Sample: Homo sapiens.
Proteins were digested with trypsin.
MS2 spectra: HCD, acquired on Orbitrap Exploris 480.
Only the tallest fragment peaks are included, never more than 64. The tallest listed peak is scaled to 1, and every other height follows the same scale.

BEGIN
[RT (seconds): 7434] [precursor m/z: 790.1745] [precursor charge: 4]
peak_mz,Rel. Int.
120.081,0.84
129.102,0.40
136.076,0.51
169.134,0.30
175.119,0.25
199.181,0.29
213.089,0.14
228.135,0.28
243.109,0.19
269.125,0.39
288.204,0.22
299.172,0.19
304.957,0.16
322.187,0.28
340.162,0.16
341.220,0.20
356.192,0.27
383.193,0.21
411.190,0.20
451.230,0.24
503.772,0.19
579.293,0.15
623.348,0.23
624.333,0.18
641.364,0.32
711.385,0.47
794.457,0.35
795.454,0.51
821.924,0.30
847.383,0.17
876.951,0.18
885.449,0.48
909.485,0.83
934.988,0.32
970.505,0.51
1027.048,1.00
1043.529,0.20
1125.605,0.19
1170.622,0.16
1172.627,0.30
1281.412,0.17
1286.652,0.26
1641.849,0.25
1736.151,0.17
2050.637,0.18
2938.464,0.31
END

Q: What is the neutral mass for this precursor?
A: That works out to 3156.669 Da: (m/z − 1.00728) × 4.

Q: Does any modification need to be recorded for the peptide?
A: None.

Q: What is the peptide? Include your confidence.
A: LGGLTQAPGNPVLAVQINQDKNFAFLEFR
Confidence in the match: firm, 99%

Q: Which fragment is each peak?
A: imm(F) = 120.081, y1+ = 175.119, b3+ = 228.135, internal NQ = 243.109, internal PGN = 269.125, internal AVQ = 299.172, y2+ = 322.187, internal APGN = 340.162, b4+ = 341.220, y5++ = 356.192, y3+ = 451.230, b7-H2O+ = 623.348, b7-NH3+ = 624.333, b7+ = 641.364, y5+ = 711.385, y14-NH3++ = 876.951, y14++ = 885.449, b10+ = 909.485, y15++ = 934.988, y16++ = 970.505, y17++ = 1027.048, y8+ = 1043.529, y10+ = 1286.652, y13+ = 1641.849

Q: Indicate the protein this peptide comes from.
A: Splicing factor U2AF 65 kDa subunit (U2AF2, P26368), residues 175 to 203.

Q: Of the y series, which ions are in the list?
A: y1, y2, y3, y5, y8, y10, y13, y14, y15, y16 and y17.